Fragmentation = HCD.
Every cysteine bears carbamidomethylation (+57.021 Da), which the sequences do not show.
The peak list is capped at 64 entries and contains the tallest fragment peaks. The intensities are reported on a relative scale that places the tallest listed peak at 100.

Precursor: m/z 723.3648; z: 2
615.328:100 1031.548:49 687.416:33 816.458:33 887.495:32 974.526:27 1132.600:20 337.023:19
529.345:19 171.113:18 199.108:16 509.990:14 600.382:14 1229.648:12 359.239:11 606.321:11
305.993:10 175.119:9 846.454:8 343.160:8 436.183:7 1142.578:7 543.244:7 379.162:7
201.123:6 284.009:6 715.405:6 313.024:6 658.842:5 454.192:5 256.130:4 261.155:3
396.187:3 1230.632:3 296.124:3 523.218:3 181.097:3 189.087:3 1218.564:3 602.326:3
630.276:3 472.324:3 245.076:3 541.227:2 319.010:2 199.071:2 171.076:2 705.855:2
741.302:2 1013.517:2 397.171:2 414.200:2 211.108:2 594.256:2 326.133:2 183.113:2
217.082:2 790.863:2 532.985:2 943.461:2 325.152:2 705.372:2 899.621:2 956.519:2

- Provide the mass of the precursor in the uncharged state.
  First m/z − 1.00728, then × 2: 1444.715 Da.

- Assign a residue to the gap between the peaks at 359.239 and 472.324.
  Gap: 113.085 | Match: leucine or isoleucine (L/I) | Residue mass: 113.084

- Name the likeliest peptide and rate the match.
  ESPTGSAESAGIALR
Chance of being right: 0.99

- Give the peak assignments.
  int GI = 171.113; y1 = 175.119; int PT-H2O = 181.097; a2 = 189.087; b2-H2O = 199.071; int PT = 199.108; b2 = 217.082; int PTG = 256.130; b3-H2O = 296.124; int SPTG = 343.160; y3 = 359.239; b4-H2O = 397.171; int PTGSA = 414.200; b5-H2O = 454.192; y4 = 472.324; y5 = 529.345; b6-H2O = 541.227; int PTGSAE = 543.244; y6 = 600.382; y13-H2O 2+ = 606.321; y13 2+ = 615.328; b7 = 630.276; y14 2+ = 658.842; y7 = 687.416; b8-H2O = 741.302; y8 = 816.458; y9 = 887.495; y10-H2O = 956.519; y10 = 974.526; y11 = 1031.548; y12 = 1132.600; y13 = 1229.648

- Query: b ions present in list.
  b2 and b7.

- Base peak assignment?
  The annotation at m/z 615.328 is y13 2+, which stands for the last 13 residues (PTGSAESAGIALR), charge 2+.

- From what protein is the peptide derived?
  Chloride channel protein 2 (CLCN2, P51788), residues 711 to 725.